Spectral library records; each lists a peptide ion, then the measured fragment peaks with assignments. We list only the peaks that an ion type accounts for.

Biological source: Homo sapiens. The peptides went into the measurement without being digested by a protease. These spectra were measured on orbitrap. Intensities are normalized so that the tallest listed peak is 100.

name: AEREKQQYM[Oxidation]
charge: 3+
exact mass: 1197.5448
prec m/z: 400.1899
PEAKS
[84.044, 26] = immonium E-H2O
[84.082, 36] = immonium K-NH3
[101.072, 22] = immonium Q
[102.056, 21] = immonium E
[136.076, 100] = immonium Y
[166.053, 74] = y1
[173.093, 25] = a2
[201.087, 11] = b2
[265.119, 24] = y2-CH4SO
[329.117, 15] = y2
[371.697, 23] = b6 2+
[414.247, 7] = REK internal
[458.236, 12] = a4
[486.226, 24] = b4
[517.255, 8] = b8 2+
[543.289, 10] = EREK internal
[614.329, 27] = b5
[724.371, 44] = b6-H2O
[742.380, 7] = b6
[842.449, 8] = a7
[853.418, 26] = b7-NH3
[870.441, 28] = b7
[934.475, 38] = y7-CH4SO
[998.475, 23] = y7
[1063.514, 63] = y8-CH4SO
//
Conf.: 99%

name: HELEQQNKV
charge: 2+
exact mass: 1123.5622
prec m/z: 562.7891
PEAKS
[84.045, 11] = immonium E-H2O
[84.082, 28] = immonium K-NH3
[86.098, 4] = immonium L/I
[87.056, 4] = immonium N
[101.071, 10] = immonium Q
[102.056, 4] = immonium E
[110.072, 100] = immonium H
[239.115, 27] = a2
[240.097, 3] = EQ-H2O internal
[243.144, 8] = NK internal
[246.182, 20] = y2
[249.099, 17] = b2-H2O
[257.125, 5] = QQ internal
[258.109, 2] = EQ internal
[267.109, 77] = b2
[360.224, 6] = y3
[362.182, 23] = b3-H2O
[380.194, 19] = b3
[471.260, 6] = y4-NH3
[491.228, 2] = b4-H2O
[509.235, 29] = b4
[553.788, 3] = p-H2O 2+
[599.312, 3] = y5-NH3
[616.337, 3] = y5
[619.284, 5] = b5-H2O
[637.295, 40] = b5
[728.365, 2] = y6-NH3
[745.382, 3] = y6
[748.329, 5] = b6-NH3
[765.352, 24] = b6
[841.440, 10] = y7-NH3
[851.398, 2] = a7
[858.472, 25] = y7
[862.369, 5] = b7-NH3
[879.407, 14] = b7
[970.491, 9] = y8-NH3
[987.512, 16] = y8
[990.465, 6] = b8-NH3
//
Conf.: 99%

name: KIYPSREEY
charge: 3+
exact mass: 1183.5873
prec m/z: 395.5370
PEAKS
[84.044, 4] = immonium E-H2O
[84.082, 45] = immonium K-NH3
[86.097, 5] = immonium L/I
[101.108, 5] = a1
[136.076, 100] = immonium Y
[182.082, 31] = y1
[224.176, 4] = b2-H2O
[225.161, 7] = b2-NH3
[242.187, 6] = b2
[293.114, 4] = y2-H2O
[377.256, 7] = a3
[381.677, 3] = y6-H2O 2+
[387.241, 6] = b3-H2O
[388.225, 6] = b3-NH3
[390.679, 2] = y6 2+
[405.251, 18] = b3
[470.237, 3] = PSRE internal
[493.260, 2] = b8-H2O 2+
[493.756, 3] = b8-NH3 2+
[502.269, 6] = b8 2+
[504.257, 5] = YPSR internal
[578.256, 2] = y4-H2O
[596.270, 4] = y4
[599.281, 20] = PSREE internal
[665.294, 6] = y5-H2O
[683.300, 12] = y5
[762.343, 39] = y6-H2O
[780.353, 3] = y6
//
Conf.: 99%

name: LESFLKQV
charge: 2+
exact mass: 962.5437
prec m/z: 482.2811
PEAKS
[72.082, 15] = immonium V
[84.045, 3] = immonium E-H2O
[84.081, 4] = immonium K-NH3
[86.097, 100] = immonium L/I
[101.072, 5] = immonium Q
[102.056, 8] = immonium E
[118.087, 6] = y1
[120.081, 5] = immonium F
[207.113, 5] = SF-CO internal
[215.140, 60] = a2
[228.134, 7] = y2-H2O
[229.120, 4] = y2-NH3
[235.108, 12] = SF internal
[242.187, 17] = LK internal
[243.135, 34] = b2
[246.146, 6] = y2
[257.160, 2] = KQ internal
[312.156, 3] = b3-H2O
[330.169, 3] = b3
[346.141, 3] = ESF-H2O internal
[348.192, 8] = SFL internal
[357.212, 2] = y3-NH3
[364.152, 4] = ESF internal
[370.247, 2] = LKQ internal
[374.240, 17] = y3
[459.222, 3] = b4-H2O
[476.288, 4] = SFLK internal
[477.236, 3] = b4
[487.325, 6] = y4
[517.314, 1] = FLKQ internal
[634.394, 4] = y5
[703.417, 2] = y6-H2O
[704.396, 7] = y6-NH3
[721.428, 17] = y6
[832.463, 2] = y7-H2O
[833.443, 3] = y7-NH3
[846.474, 2] = b7
[850.470, 3] = y7
//
Conf.: 99%

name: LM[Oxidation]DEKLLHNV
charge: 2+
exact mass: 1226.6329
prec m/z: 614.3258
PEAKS
[86.095, 93] = immonium L/I
[87.056, 30] = immonium N
[101.108, 11] = immonium K
[102.056, 14] = immonium E
[110.072, 42] = immonium H
[197.129, 27] = b2-CH4SO
[215.104, 35] = y2-NH3
[232.131, 35] = y2
[261.127, 26] = b2
[369.189, 65] = y3
[376.157, 22] = b3
[482.272, 26] = y4
[555.786, 23] = b9 2+
[595.358, 16] = y5
[723.455, 11] = y6
[746.375, 12] = b6
[859.461, 22] = b7
[932.519, 58] = b8-CH4SO
[950.504, 11] = y8-NH3
[967.530, 100] = y8
[996.524, 66] = b8
[1114.554, 61] = y9
//
Conf.: 99%